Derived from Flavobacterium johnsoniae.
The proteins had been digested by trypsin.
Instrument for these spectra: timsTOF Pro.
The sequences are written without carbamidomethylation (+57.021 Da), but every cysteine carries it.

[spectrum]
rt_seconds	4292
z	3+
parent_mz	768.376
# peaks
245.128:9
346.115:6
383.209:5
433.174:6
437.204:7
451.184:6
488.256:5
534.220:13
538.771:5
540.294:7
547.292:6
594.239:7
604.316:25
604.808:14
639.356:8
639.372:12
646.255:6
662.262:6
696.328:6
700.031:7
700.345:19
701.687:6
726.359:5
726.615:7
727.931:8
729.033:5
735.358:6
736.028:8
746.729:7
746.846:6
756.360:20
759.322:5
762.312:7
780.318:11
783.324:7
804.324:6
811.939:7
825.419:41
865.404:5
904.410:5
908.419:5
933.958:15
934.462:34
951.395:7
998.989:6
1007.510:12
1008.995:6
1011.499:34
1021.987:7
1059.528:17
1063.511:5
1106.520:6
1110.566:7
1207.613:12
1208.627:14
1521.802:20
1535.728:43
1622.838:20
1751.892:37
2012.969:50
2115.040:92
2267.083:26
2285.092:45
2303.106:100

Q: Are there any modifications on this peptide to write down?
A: No modification to report.

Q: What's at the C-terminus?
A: Arginine, written R.

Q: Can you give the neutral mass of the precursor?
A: Using (m/z − 1.00728) × 3, the mass is 2302.106 Da.

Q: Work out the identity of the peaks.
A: internal PVW = 383.209, b4 = 437.204, internal STFD = 451.184, b5-H2O = 534.220, y4 = 540.294, y10²⁺ = 604.316, y5 = 639.356, y13²⁺ = 811.939, y7 = 825.419, y15²⁺ = 933.958, y15²⁺+i = 934.462, y16-NH3²⁺ = 998.989, y16²⁺ = 1007.510, y8 = 1011.499, y9 = 1110.566, y10 = 1207.613, y10+i = 1208.627, y12 = 1521.802, b13 = 1535.728, y13 = 1622.838, y14 = 1751.892, y17 = 2115.040, prec = 2303.106

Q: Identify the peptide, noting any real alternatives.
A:
- TSTFDETWKPVWGEVDHIR | very strong

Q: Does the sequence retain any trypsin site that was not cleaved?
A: Missed cleavages: none.